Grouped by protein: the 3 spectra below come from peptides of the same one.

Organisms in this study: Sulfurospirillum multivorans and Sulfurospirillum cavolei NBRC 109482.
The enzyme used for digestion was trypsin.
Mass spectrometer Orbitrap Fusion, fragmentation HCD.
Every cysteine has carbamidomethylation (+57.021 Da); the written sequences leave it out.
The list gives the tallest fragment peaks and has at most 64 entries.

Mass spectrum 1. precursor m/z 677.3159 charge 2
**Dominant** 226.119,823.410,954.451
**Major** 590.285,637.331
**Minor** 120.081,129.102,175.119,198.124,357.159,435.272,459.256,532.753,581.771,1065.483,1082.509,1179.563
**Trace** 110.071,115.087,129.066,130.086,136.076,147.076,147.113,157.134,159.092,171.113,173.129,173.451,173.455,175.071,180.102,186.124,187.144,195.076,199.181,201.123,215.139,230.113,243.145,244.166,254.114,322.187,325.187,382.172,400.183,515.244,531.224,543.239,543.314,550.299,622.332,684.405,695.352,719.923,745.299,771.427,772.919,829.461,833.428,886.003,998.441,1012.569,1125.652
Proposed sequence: SSPQMWSDIFR [0.99]
Assigned peaks:
120.081	imm F
147.076	a2
159.092	imm W
175.071	b2
175.119	y1
198.124	int PQ-CO
226.119	int PQ
254.114	b3-H2O
322.187	y2
357.159	int PQM
382.172	b4-H2O
400.183	b4
435.272	y3
531.224	b5
532.753	y8-H2O²⁺
543.239	int PQMW
550.299	y4
581.771	y9-NH3²⁺
590.285	y9²⁺
637.331	y5
745.299	int PQMWSD
823.410	y6
954.451	y7
1065.483	y8-NH3
1082.509	y8
1179.563	y9

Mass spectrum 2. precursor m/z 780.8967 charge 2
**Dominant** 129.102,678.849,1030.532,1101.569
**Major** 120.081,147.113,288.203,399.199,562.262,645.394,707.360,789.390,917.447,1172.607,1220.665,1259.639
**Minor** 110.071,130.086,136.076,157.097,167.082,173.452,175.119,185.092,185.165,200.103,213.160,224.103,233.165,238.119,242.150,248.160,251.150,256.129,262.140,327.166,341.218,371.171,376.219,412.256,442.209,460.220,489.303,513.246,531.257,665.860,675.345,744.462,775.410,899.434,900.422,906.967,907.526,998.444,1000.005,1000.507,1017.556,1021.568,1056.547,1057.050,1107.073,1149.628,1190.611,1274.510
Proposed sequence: FGPSAAIQNLYHDK [0.99]
Assigned peaks:
110.071	imm H
120.081	imm F
129.102	y1-H2O
130.086	y1-NH3
136.076	imm Y
147.113	y1
157.097	int PS-CO
167.082	int PS-H2O
185.092	int PS
238.119	int PSA-H2O
242.150	int IQ
256.129	int PSA
262.140	y2
327.166	int PSAA
371.171	b4-H2O
399.199	y3
442.209	b5-H2O
460.220	b5
513.246	b6-H2O
531.257	b6
562.262	y4
675.345	y5
678.849	y12²⁺
707.360	y13²⁺
789.390	y6
899.434	y7-H2O
900.422	y7-NH3
917.447	y7
1030.532	y8
1101.569	y9
1172.607	y10
1259.639	y11

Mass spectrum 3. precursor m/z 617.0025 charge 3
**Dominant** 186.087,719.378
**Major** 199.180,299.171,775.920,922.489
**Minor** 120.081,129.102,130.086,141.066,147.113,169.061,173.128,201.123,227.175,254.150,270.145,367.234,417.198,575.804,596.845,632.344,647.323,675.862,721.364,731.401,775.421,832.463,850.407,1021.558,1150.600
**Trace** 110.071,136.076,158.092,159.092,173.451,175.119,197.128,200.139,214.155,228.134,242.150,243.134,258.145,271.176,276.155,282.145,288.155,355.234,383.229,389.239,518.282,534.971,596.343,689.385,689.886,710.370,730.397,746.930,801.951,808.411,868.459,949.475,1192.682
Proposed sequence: ANLLSSIEVFKEELEK [0.99]
Assigned peaks:
120.081	imm F
129.102	y1-H2O
130.086	y1-NH3
147.113	y1
158.092	a2
169.061	b2-NH3
173.128	int LS-CO
186.087	b2
199.180	int LL-CO
200.139	int NL-CO
201.123	int LS
227.175	int LL
228.134	int NL
243.134	int IE
258.145	y2-H2O
270.145	int LSS-H2O
271.176	a3
276.155	y2
282.145	b3-NH3
288.155	int LSS
299.171	b3
389.239	y3
417.198	int SSIE
518.282	y4
575.804	y9²⁺
632.344	y10²⁺
647.323	y5
675.862	y11²⁺
710.370	y12-H2O²⁺
719.378	y12²⁺
775.421	y6
775.920	y13²⁺
832.463	y14²⁺
922.489	y7
1021.558	y8
1150.600	y9

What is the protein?
prephenate dehydrogenase (SMUL_0309, A0AA86ALD2, Sulfurospirillum multivorans).

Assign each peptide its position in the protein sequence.
FGPSAAIQNLYHDK (121-134), SSPQMWSDIFR (219-229), ANLLSSIEVFKEELEK (233-248).

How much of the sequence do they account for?
That is 41 of 275 residues, so 15%.